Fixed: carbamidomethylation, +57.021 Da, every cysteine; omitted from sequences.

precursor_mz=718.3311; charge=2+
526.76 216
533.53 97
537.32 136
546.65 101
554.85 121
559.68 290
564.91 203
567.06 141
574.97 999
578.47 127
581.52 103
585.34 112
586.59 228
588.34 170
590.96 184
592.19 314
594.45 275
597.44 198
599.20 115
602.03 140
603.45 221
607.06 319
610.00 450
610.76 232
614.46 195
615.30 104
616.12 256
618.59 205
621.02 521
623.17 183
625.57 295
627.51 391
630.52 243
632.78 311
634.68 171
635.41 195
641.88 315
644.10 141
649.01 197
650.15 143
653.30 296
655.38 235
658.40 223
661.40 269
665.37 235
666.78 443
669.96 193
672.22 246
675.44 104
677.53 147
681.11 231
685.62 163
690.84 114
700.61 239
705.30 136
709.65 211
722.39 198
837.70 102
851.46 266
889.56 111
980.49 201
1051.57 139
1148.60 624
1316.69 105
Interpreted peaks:
537.32: y5
594.45: y6 +G
722.39: y7 +Q
851.46: y8 +E
980.49: y9 +E
1051.57: y10 +A
1148.60: y11 +P
574.97: y11++
585.34: b6
709.65: p-H2O++
Proposed sequence: DTAPAEEQGPAGHR
Match confidence: very strong
PTMs: none; Formula: C58H90N20O23; Monoisotopic mass: 1434.6488 Da; Explained intensity: 22%; Cleavages seen: 7 of 13; Stretches of unproven order: D1-A3, P10-R14

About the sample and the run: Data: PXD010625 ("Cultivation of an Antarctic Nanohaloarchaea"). Cleaved with trypsin. The instrument in this experiment was Orbitrap Fusion Lumos. Fragment masses are of low resolution, good to about 0.5 m/z.